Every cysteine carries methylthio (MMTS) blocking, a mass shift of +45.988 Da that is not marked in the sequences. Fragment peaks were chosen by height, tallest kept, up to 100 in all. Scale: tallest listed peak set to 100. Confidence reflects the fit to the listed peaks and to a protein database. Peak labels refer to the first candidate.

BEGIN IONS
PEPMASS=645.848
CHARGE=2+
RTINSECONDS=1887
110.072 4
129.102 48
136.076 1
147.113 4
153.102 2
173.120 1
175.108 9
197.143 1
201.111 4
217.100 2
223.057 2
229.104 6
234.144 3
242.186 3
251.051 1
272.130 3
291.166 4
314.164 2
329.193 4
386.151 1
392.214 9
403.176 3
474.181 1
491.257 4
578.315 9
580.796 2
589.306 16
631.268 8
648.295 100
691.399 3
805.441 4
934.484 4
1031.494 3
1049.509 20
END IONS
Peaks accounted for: 129.102 -> y1-H2O+, 1049.509 -> y10+, 589.306 -> y11++, 392.214 -> y4+, 578.315 -> y6+, 147.113 -> y1+, 291.166 -> y3+, 934.484 -> y9+, 805.441 -> y8+, 242.186 -> b2+, 234.144 -> y2+, 691.399 -> y7+, 1031.494 -> y10-H2O+, 580.796 -> y11-NH3++
Sequence: IKDENISVTGSK 99%
PTMs: none
Share of listed intensity explained: 45%
Backbone bonds with an ion: 10 of 11
Precursor neutral mass: 1289.681 Da

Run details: Sample: Campylobacter jejuni subsp. jejuni 81116. Conditions of this sample: strain: 81116; genome: CP000814; material: cells; extract: periplasmic proteins (osmotic shock, TCA precipitation); medium: BHI with 5% fetal bovine serum; time: 16-18 h; setting: microaerobic, 37 °C. The protease here was trypsin. MS/MS acquired on Q Exactive.